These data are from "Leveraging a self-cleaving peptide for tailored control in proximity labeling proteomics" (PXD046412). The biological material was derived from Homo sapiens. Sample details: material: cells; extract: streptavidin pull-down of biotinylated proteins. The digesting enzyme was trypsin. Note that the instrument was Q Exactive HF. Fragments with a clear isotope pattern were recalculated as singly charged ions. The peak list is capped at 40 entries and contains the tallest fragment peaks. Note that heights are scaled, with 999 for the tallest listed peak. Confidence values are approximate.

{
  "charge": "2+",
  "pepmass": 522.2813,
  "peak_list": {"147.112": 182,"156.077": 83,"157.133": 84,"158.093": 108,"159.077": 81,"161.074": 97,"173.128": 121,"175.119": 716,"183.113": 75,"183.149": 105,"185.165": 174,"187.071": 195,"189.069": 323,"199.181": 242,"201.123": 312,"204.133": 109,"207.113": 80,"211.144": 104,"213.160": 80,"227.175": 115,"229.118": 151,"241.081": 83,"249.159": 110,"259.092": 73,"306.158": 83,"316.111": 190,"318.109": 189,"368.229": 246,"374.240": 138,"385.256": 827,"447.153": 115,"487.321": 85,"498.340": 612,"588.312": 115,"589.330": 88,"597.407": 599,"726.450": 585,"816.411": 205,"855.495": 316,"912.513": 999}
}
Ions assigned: [(175.119, "y1 +R"), (385.256, "y3 +PL"), (498.340, "y4 +I"), (597.407, "y5 +V"), (726.450, "y6 +E"), (855.495, "y7 +E"), (912.513, "y8 +G"), (189.069, "b2 +MG"), (318.109, "b3 +E"), (447.153, "b4 +E"), (158.093, "y1-NH3"), (368.229, "y3-NH3"), (161.074, "a2"), (159.077, "int GE-CO"), (183.149, "int IP-CO"), (185.165, "int VI-CO"), (187.071, "int GE"), (201.123, "int EV-CO"), (211.144, "int IP"), (213.160, "int VI"), (229.118, "int EV"), (241.081, "int EE-H2O"), (259.092, "int EE"), (316.111, "int GEE")]
Match: MGEEVIPLR
Confidence: very high, 99%
Alternatives: n/a
Modifications: none
Calculated monoisotopic mass: 1042.5481 Da
Mass error: -0.1 ppm
Matched intensity: 79%
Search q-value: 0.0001
Protein's organism: Homo sapiens